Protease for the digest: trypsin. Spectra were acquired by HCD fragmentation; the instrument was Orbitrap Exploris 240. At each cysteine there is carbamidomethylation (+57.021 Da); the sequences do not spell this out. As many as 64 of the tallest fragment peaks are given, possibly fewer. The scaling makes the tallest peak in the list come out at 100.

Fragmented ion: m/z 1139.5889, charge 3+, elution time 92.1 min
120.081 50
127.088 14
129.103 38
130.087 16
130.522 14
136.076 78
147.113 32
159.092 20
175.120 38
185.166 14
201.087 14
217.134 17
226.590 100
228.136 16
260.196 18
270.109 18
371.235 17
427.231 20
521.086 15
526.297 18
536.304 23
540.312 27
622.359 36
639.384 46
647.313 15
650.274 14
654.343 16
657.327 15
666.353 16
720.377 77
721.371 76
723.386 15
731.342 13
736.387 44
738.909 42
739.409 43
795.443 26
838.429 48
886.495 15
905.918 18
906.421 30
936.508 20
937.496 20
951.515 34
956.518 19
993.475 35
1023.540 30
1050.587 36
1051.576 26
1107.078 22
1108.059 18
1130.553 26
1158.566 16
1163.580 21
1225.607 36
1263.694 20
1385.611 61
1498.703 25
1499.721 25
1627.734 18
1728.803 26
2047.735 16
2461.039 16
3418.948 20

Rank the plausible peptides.
LNAQLVPKPSEVEALVTEICDSSSIAEFELK
Conf.: 0.99

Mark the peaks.
120.081  F immonium
129.103  y1-H2O
130.087  y1-NH3
147.113  y1
228.136  b2
260.196  y2
371.235  y3-H2O
427.231  b4
536.304  y4
540.312  b5
622.359  b6-NH3
639.384  b6
736.387  y6
738.909  b14 2+
739.409  b14 2+ iso1
795.443  b15 2+
886.495  b17-H2O 2+
905.918  y16-NH3 2+
906.421  y16-NH3 2+ iso1
936.508  y8
951.515  b18-NH3 2+
1023.540  y9
1225.607  y11
1385.611  y12
1498.703  y13
1627.734  y14
1728.803  y15

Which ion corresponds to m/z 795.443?
The ion at m/z 795.443 is b15 2+, corresponding to the first 15 residues (LNAQLVPKPSEVEAL), charge 2+.

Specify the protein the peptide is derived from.
Lipoyl-binding domain-containing protein (Q9LW10), residues 83 to 113; the same sequence is also encoded elsewhere (other genes: 3).